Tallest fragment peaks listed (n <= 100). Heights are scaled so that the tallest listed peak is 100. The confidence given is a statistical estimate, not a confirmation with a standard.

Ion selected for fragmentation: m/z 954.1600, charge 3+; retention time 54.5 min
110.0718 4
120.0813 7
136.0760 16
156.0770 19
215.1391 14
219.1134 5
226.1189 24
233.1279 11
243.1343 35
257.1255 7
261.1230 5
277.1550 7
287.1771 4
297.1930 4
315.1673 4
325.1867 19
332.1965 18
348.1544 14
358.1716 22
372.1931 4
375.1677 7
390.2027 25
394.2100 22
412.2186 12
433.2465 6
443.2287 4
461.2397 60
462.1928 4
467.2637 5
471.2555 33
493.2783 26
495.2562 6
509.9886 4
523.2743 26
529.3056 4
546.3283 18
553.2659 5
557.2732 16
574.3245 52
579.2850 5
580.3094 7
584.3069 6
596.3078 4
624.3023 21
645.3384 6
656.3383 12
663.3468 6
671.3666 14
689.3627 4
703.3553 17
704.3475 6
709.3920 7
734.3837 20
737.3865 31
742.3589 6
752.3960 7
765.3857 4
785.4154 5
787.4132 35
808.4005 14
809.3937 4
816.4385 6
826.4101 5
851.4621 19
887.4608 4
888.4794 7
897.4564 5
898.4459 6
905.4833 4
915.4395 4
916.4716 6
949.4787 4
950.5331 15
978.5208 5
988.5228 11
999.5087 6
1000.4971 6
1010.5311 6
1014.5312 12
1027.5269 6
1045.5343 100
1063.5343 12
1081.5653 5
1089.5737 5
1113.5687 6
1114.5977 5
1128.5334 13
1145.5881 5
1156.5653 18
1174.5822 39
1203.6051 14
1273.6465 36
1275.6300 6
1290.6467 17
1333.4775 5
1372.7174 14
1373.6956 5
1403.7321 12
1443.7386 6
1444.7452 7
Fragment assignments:
110.0718	immonium H
120.0813	immonium F
136.0760	immonium Y
156.0770	y1+
215.1391	a2+
219.1134	FA internal
226.1189	PQ internal
233.1279	YP-CO internal
243.1343	b2+
257.1255	y2+
261.1230	YP internal
277.1550	IY internal
315.1673	QVS internal
325.1867	PQV internal
332.1965	FAI internal
348.1544	EFA internal
358.1716	y3+
372.1931	b3-H2O+
375.1677	PYN internal
390.2027	b3+
394.2100	PAPQ internal
412.2186	PQVS internal
433.2465	a4+
443.2287	b4-H2O+
461.2397	b4+
471.2555	y4+
493.2783	PAPQV internal
523.2743	y9++
546.3283	a5+
574.3245	b5+
579.2850	y10-NH3++
580.3094	PAPQVS internal
584.3069	PQVSTA internal
671.3666	y6+
709.3920	a6+
737.3865	b6+
785.4154	y7+
816.4385	b7-H2O+
887.4608	b8-H2O+
905.4833	b8+
916.4716	y25+++
978.5208	y18++
1027.5269	y9-H2O+
1045.5343	y9+
1113.5687	b10-NH3+
1156.5653	y10-H2O+
1174.5822	y10+
1273.6465	y11+
1372.7174	y12+
1443.7386	y13+
1444.7452	y13+ 13C
Hits:
1. LEFAIYPAPQVSTAVVEPYNSILTTH (confidence 0.99)
Modified residues: none
Theoretical neutral mass: 2859.4695 Da
Backbone bonds with an ion: 18 of 25
Measured neutral mass: 2859.458 Da
Residues the ladder does not order: P7-A8, P9-T13, P18-Y19, S21-I22

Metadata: The biological source of the sample is Homo sapiens. Ion dissociation was performed by HCD.